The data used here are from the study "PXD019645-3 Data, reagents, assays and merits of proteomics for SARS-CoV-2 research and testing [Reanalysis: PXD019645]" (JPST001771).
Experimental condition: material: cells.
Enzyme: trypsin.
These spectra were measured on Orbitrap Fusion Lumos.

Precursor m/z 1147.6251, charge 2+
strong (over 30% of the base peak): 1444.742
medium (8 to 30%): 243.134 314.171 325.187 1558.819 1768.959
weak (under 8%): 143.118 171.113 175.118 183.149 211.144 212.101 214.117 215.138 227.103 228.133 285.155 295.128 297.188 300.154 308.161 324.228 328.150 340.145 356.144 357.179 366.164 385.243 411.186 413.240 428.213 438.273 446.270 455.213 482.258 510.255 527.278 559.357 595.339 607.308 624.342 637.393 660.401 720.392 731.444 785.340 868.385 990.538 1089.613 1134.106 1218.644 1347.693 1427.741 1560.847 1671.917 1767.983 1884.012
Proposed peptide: LEAVNPLLPEEVC(+57.02)VATITAVR
Chance of being right: 0.80
Could also be: LEAVNPILPEEVC(+57.02)VATITAVR - 0.20
The sequence fits with Ile and with Leu.
Matched peaks (first sequence):
- y13, 1444.742
- b3, 314.171
- b2, 243.134
- internal NPL, 325.187
- internal PL, 211.144
- y9, 990.538
- internal PL-CO, 183.149
- y11, 1218.644
- internal PLL, 324.228
- b5-NH3, 510.255
- y10, 1089.613
- a2, 215.138
- y7, 731.444
- y1, 175.118
- y12, 1347.693
- a4, 385.243
- b5, 527.278
- internal PEE, 356.144
- internal NP, 212.101
- y16, 1767.983
- internal NPLL, 438.273
- b6-NH3, 607.308
- b4, 413.240
- y4, 446.270
- internal AV-CO, 143.118
- y13-NH3, 1427.741
- internal AV, 171.113
- internal PE, 227.103
- internal AVN, 285.155
- y5, 559.357
- b7-NH3, 720.392
- b6, 624.342
- internal PEEV, 455.213
- y6, 660.401
- internal VN, 214.117
- internal EAV, 300.154